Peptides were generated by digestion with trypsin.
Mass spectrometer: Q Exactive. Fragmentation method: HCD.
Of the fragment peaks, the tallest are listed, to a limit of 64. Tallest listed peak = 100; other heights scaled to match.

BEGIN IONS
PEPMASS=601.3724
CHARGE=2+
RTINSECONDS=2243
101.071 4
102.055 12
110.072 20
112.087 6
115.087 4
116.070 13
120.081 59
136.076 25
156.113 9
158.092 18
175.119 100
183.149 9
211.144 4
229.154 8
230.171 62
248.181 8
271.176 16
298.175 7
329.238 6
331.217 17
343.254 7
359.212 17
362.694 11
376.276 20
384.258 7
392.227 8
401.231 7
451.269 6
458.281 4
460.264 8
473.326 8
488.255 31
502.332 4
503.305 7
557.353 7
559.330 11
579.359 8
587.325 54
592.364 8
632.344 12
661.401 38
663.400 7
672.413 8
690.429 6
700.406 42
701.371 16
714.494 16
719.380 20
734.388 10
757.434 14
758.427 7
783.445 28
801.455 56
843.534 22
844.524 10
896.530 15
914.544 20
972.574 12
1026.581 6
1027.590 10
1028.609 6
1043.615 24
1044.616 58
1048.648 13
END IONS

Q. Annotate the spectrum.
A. 175.119 (y1 +R) | 502.332 (y4 +TLI) | 714.494 (y6 +VI) | 843.534 (y7 +E) | 359.212 (b1 +(tmt)-E) | 488.255 (b2 +E) | 587.325 (b3 +V) | 700.406 (b4 +I) | 801.455 (b5 +T) | 914.544 (b6 +L) | 158.092 (y1-NH3) | 271.176 (y2-NH3) | 384.258 (y3-NH3) | 783.445 (b5-H2O) | 896.530 (b6-H2O) | 331.217 (a1) | 460.264 (a2) | 559.330 (a3) | 672.413 (a4) | 592.364 (parent-H2O^2) | 102.055 (Imm-E) | 112.087 (Imm-R-NH3) | 230.171 (cleaved tag)

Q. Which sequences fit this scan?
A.
1. (tmt)-EEVITLIR (prob. 0.99)

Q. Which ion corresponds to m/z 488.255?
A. m/z 488.255 is identified as b2, representing the first 2 residues (EE), charge 1+.

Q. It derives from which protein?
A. Ras GTPase-activating-like protein IQGAP1 (IQGAP1, P46940), residues 894 to 901.